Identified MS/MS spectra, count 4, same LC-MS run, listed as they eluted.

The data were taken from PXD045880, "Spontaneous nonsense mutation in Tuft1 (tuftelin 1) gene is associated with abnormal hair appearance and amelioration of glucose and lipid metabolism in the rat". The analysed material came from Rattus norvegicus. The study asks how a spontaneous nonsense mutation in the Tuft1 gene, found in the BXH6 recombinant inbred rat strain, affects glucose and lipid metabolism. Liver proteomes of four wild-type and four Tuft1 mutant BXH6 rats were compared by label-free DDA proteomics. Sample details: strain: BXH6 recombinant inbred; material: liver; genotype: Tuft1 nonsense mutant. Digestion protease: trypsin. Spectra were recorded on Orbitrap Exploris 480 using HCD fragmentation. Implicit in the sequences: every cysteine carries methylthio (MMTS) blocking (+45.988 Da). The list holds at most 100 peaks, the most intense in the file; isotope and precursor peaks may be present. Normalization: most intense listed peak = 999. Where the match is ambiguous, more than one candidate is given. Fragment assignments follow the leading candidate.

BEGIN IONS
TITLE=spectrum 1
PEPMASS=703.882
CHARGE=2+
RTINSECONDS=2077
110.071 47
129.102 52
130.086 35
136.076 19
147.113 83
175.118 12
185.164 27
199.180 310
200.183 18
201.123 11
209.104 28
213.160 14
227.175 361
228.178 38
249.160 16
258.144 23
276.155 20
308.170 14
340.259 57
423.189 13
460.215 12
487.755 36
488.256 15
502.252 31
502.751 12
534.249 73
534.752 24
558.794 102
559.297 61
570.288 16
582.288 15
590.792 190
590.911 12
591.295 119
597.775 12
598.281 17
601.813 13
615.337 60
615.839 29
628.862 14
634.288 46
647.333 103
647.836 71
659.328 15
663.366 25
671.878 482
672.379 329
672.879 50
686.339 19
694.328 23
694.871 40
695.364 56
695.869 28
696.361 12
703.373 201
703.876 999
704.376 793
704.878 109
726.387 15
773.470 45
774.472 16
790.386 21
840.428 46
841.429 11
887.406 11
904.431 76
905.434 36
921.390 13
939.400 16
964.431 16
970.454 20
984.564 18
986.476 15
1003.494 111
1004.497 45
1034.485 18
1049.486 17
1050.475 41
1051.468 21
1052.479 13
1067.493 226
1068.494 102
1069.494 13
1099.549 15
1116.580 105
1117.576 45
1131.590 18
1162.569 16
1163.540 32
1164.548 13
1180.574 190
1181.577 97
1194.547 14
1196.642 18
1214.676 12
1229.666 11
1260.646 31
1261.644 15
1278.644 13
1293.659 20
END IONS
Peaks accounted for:
- 703.876: precursor²⁺
- 704.376: precursor²⁺ iso1
- 671.878: precursor-CH4SO²⁺
- 227.175: b2
- 672.379: precursor-CH4SO²⁺ iso1
- 199.180: a2
- 1067.493: y8
- 590.792: y9²⁺
- 1180.574: y9
- 591.295: y9²⁺ iso1
- 1003.494: y8-CH4SO
- 704.878: precursor²⁺ iso2
- 1116.580: y9-CH4SO
- 647.333: y10²⁺
- 1068.494: y8 iso1
- 558.794: y9-CH4SO²⁺
- 1181.577: y9 iso1
- 147.113: y1
- 904.431: y7
- 534.249: y8²⁺
- 647.836: y10²⁺ iso1
- 559.297: y9-CH4SO²⁺ iso1
- 615.337: y10-CH4SO²⁺
- 340.259: b3
- 695.364: precursor-NH3²⁺
- 129.102: y1-H2O
- 672.879: precursor-CH4SO²⁺ iso2
- 634.288: y5
- 840.428: y7-CH4SO
- 1117.576: y9-CH4SO iso1
- 1004.497: y8-CH4SO iso1
- 773.470: b6
- 1050.475: y8-NH3
- 694.871: precursor-H2O²⁺
- 228.178: b2 iso1
- 905.434: y7 iso1
- 130.086: y1-NH3
- 1163.540: y9-NH3
- 1260.646: b10
- 502.252: y8-CH4SO²⁺
- 615.839: y10-CH4SO²⁺ iso1
- 695.869: precursor-NH3²⁺ iso1
- 534.752: y8²⁺ iso1
- 258.144: y2-H2O
- 790.386: y6
- 1293.659: y10
- 276.155: y2
- 136.076: immonium Y
- 984.564: b8
- 1131.590: b9
- 1196.642: b10-CH4SO
- 200.183: a2 iso1
- 1049.486: y8-H2O
- 774.472: b6 iso1
- 1162.569: y9-H2O
- 570.288: y5-CH4SO
- 1261.644: b10 iso1
- 726.387: y6-CH4SO
- 423.189: y3
- 1069.494: y8 iso2
- 1164.548: y9-NH3 iso1
- 502.751: y8-CH4SO²⁺ iso1
- 841.429: y7-CH4SO iso1
- 1229.666: y10-CH4SO
- 887.406: y7-NH3
Suggested sequence: LLIYNRPNM(+15.99)EK
Confidence: 99%
Alternative assignments: none

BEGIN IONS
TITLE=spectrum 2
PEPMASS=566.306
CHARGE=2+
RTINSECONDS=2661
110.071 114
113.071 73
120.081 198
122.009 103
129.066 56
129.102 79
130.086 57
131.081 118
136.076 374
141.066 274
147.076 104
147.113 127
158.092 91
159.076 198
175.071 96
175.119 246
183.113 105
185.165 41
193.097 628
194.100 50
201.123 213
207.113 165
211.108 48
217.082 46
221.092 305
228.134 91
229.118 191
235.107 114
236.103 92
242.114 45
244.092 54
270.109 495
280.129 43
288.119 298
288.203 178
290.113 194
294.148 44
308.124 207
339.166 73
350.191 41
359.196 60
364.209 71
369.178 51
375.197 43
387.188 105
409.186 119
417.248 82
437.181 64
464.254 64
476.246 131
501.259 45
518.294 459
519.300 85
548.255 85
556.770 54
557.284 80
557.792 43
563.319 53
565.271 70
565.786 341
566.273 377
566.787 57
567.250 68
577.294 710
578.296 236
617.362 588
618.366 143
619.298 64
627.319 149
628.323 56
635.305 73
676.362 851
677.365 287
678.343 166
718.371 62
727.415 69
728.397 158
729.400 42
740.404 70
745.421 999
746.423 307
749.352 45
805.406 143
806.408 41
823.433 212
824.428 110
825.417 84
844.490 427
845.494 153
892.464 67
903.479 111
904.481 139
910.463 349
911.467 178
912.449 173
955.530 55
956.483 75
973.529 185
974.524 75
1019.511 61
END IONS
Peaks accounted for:
- 745.421: y6
- 617.362: y5
- 270.109: b3-H2O
- 518.294: y4
- 844.490: y7
- 746.423: y6 iso1
- 288.119: b3
- 141.066: b2-H2O
- 175.119: y1
- 159.076: b2
- 973.529: y8
- 288.203: y2
- 728.397: y6-NH3
- 845.494: y7 iso1
- 618.366: y5 iso1
- 131.081: a2
- 387.188: b4
- 158.092: y1-NH3
- 519.300: y4 iso1
- 417.248: y3
- 974.524: y8 iso1
- 364.209: y6-H2O²⁺
- 727.415: y6-H2O
- 955.530: y8-H2O
- 369.178: b4-H2O
- 729.400: y6-NH3 iso1
Suggested sequence: GTEVQVTELR
Confidence: 99%
Alternative assignments: none
Apparently also in the isolation window: GYSFVTTAER [z=2] - b2 221.092, b3 308.124, y3 375.197, y4 476.246, y5 577.294, y6 676.362, y7 823.433, y8 910.463

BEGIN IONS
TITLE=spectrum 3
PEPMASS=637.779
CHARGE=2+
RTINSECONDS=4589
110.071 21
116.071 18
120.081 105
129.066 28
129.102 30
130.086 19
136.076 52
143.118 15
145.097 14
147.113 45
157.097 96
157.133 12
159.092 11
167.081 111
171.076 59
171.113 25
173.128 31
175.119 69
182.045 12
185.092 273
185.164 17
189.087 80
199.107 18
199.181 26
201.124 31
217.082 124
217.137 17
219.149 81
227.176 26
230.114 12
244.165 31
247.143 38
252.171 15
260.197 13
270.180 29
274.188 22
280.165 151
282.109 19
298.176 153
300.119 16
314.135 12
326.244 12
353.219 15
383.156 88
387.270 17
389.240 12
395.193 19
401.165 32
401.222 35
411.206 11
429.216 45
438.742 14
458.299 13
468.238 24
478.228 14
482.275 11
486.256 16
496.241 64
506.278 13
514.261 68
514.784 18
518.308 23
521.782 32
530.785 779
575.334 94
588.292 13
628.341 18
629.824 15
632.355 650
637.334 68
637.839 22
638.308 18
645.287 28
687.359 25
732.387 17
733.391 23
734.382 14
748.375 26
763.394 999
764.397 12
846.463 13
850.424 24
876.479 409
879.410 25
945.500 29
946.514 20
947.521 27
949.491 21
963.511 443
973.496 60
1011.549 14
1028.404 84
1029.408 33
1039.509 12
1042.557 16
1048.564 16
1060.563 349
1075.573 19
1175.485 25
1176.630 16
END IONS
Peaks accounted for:
- 120.081: immonium F
- 1028.404: y8
- 219.149: a2
- 147.113: y1
- 247.143: b2
- 1029.408: y8 iso1
- 129.102: y1-H2O
- 748.375: y6
- 879.410: y7
- 1175.485: y9
- 130.086: y1-NH3
- 260.197: y2
- 389.240: y3
Suggested sequence: VFCMTEEELK
Confidence: 90%
Alternative assignments: none

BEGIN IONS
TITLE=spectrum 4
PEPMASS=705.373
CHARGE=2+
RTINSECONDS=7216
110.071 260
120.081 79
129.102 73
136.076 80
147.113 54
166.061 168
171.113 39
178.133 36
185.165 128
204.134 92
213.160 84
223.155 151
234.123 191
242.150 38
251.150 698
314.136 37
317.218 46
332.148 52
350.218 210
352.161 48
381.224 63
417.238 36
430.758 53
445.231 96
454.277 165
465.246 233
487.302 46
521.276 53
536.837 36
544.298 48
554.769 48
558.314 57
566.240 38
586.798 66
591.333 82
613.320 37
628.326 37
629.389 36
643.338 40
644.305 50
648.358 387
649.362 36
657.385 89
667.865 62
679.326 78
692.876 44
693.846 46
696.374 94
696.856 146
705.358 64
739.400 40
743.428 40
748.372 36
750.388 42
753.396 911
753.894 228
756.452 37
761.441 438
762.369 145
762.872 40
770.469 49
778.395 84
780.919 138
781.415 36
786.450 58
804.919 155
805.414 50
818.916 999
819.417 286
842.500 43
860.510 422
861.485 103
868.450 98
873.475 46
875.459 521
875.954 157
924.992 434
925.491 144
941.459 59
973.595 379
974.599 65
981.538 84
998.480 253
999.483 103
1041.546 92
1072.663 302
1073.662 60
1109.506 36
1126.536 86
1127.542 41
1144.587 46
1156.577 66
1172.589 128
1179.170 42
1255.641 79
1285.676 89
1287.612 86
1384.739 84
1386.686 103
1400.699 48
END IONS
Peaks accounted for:
- 998.480: y8
- 696.856: precursor-NH3²⁺
- 999.483: y8 iso1
- 1126.536: y9
- 778.395: y6
- 136.076: immonium Y
- 679.326: y5
- 941.459: y7
- 554.769: y9-H2O²⁺
- 1127.542: y9 iso1
- 171.113: b2
- 566.240: y4
- 1109.506: y9-NH3
Suggested sequence: LGLQGYVLELCR
Confidence: 90%
Alternative assignments: none